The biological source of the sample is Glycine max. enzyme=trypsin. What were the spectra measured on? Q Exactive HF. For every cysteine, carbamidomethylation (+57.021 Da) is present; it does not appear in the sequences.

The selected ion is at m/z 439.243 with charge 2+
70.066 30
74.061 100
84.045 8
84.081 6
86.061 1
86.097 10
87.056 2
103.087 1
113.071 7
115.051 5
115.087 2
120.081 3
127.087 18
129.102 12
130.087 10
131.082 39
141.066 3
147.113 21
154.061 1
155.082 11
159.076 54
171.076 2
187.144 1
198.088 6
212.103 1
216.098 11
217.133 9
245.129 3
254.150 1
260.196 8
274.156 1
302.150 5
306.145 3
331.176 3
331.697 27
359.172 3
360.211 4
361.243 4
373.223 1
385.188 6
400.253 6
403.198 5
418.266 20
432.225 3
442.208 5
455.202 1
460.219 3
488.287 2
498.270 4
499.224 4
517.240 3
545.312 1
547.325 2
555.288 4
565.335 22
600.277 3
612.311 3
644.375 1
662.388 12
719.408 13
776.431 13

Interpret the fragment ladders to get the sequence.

Given a precursor m/z of 439.243 and a charge of 2+, the neutral mass equals 876.471 Da.

y ions, from the C-terminus, starting at water plus a proton (19.018):
y1 147.113: +128.095 = K
y2 260.196: +113.083 = L/I
y3 361.243: +101.047 = T
y4 418.266: +57.023 = G
y5 565.335: +147.069 = F
y6 662.388: +97.053 = P
y7 719.408: +57.020 = G
y8 776.431: +57.023 = G
Beyond the last y ion, up to the whole peptide (MH+): 101.05 = T

b fragments, read from the N-terminus, starting with one proton (1.007):
b2 159.076: +158.069 = a mass that would fit A + S, or G + T
b3 216.098: +57.022 = G
b5 460.219: +244.121 = a mass that would fit F + P, or L/I + M
b6 517.240: +57.021 = G
MH+ minus water minus the last b ion: 342.23 = an unread stretch

The matched peptide is TGGPFGTIK, calculated mass 876.471 Da. Note that the steps do not separate L from I.

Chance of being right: 0.99
Marked peaks: {"imm P": 70.066, "a(1)": 74.061, "imm K-NH3": 84.081, "imm L/I": 86.097, "internal-GG-CO": 87.056, "internal-GG": 115.051, "imm F": 120.081, "internal-GP-CO": 127.087, "y(1)-H2O": 129.102, "y(1)-NH3": 130.087, "a(2)": 131.082, "b(2)-H2O": 141.066, "y(1)": 147.113, "internal-GP": 155.082, "b(2)": 159.076, "b(3)-H2O": 198.088, "internal-GGP": 212.103, "b(3)": 216.098, "internal-PF-CO": 217.133, "internal-PF": 245.129, "y(2)": 260.196, "internal-GPF": 302.150, "internal-FGT": 306.145, "y(6)²⁺": 331.697, "internal-GGPF": 359.172, "y(7)²⁺": 360.211, "y(3)": 361.243, "y(4)-H2O": 400.253, "internal-PFGT": 403.198, "y(4)": 418.266, "a(5)": 432.225, "b(5)-H2O": 442.208, "b(5)": 460.219, "b(6)-H2O": 499.224, "b(6)": 517.240, "y(5)-H2O": 547.325, "y(5)": 565.335, "b(7)-H2O": 600.277, "y(6)-H2O": 644.375, "y(6)": 662.388, "y(7)": 719.408, "y(8)": 776.431}